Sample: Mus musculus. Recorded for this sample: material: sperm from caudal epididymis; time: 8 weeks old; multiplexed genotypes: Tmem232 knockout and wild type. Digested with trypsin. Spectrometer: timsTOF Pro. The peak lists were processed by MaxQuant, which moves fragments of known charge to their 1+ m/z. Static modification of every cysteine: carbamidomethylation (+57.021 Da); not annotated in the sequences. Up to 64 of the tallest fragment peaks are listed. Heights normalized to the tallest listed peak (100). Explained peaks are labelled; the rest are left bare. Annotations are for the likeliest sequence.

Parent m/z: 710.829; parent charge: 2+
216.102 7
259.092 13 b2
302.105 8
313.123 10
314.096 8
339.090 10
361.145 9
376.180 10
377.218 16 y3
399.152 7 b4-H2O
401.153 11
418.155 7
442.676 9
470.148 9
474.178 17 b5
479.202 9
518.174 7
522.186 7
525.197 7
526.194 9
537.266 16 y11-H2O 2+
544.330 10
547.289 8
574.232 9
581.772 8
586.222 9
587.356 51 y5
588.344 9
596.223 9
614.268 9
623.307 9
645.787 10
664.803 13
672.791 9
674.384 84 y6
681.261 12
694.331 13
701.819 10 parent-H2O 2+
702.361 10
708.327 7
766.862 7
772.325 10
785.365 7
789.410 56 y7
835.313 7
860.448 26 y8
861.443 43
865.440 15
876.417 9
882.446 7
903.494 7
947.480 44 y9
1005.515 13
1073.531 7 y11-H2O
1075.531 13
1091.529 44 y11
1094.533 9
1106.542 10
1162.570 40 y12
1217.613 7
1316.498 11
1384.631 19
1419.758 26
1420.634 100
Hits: {"EEASGSADSPITTR": "99%"}
Calculated mass: 1419.6478 Da
Intensity explained: 41%
Backbone bonds with an ion: 8 of 13
Precursor neutral mass: 1419.643 Da
Residues the ladder does not order: S4-G5, P10-I11, T12-R14